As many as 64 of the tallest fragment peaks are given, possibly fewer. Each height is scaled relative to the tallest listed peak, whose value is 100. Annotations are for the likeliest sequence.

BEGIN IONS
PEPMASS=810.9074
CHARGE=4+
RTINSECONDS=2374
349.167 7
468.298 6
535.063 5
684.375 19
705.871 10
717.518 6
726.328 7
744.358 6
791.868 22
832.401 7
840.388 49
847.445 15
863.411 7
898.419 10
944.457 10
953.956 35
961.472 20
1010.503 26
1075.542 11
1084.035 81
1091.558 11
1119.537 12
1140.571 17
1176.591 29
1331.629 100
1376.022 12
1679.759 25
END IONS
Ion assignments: 468.298 y4+; 684.375 y6+ +SE; 847.445 y7+ +Y; 1119.537 y10+ +GNT; 1331.629 y12+ +PN[Deamidated]; 791.868 y14++ +HN; 1679.759 y15+ +P; 840.388 y15++; 953.956 y17++ +IN; 1010.503 y18++ +I; 1084.035 y19++ +F; 1140.571 y20++ +I; 961.472 b9+; 726.328 b7-NH3+
Candidate peptides:
#1 ALVDENTFAIFIINPHNPN[Deamidated]GNTYSEAHLK (high, 85%)
Error: +3.6 ppm
Cleavages seen: 11 of 28
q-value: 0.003
Neutral mass: 3239.600 Da
Residues the ladder does not order: A1-A9, I13-N14, H16-N17, P18-N19, G20-T22, S24-E25, A26-K29

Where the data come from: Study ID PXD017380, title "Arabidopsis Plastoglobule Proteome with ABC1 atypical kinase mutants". The sample was prepared from Arabidopsis thaliana. The proteins underwent trypsin digestion. For these measurements the instrument was Q Exactive.